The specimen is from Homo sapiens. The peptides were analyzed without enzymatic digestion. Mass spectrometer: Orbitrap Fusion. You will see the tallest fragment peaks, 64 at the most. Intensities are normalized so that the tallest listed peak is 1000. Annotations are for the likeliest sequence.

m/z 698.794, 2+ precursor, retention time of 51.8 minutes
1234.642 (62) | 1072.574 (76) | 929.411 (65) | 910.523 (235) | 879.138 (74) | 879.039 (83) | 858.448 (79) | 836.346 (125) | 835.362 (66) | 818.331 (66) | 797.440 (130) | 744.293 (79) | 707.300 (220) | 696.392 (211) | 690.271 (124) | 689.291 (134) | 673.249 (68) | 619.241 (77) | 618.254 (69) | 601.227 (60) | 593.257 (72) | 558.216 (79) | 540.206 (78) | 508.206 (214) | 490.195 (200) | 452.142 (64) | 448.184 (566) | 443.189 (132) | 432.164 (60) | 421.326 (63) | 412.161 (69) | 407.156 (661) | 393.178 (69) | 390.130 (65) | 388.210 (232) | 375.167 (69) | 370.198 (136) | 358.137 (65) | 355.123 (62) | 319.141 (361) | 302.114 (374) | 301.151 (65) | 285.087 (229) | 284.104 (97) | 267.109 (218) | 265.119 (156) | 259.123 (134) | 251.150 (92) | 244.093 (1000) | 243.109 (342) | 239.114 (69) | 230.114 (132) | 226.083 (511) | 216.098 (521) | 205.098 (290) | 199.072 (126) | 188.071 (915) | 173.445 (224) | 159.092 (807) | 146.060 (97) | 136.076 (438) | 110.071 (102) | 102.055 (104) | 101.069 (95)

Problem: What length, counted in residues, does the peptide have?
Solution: A total of 11 residues.

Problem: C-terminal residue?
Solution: W, tryptophan.

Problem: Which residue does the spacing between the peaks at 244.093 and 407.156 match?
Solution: The step is 163.063; tyrosine (Y) has residue mass 163.063 and matches it.

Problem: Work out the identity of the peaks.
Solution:
205.098  y1
319.141  y2
244.093  b2
407.156  b3
508.206  b4
707.300  b6
836.346  b7
302.114  y2-NH3
744.293  y6-NH3
226.083  b2-H2O
390.130  b3-NH3
490.195  b4-H2O
618.254  b5-H2O
619.241  b5-NH3
689.291  b6-H2O
818.331  b7-H2O
216.098  a2
230.114  internal-TQ
243.109  internal-NQ
265.119  internal-YT
301.151  internal-TQA
375.167  internal-YTQ-H2O
393.178  internal-YTQ
443.189  internal-QAEN
101.069  Imm-Q
102.055  Imm-E
136.076  Imm-Y
159.092  Imm-W

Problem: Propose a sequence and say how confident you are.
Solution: NEYTQAENQNW (prob. 0.99)

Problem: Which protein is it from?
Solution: Testin (TES, Q9UGI8), residues 311 to 321.

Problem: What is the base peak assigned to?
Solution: The m/z 244.093 peak is b2, meaning the first 2 residues (NE), charge 1+.

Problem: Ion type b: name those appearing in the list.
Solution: b2, b3, b4, b6 and b7.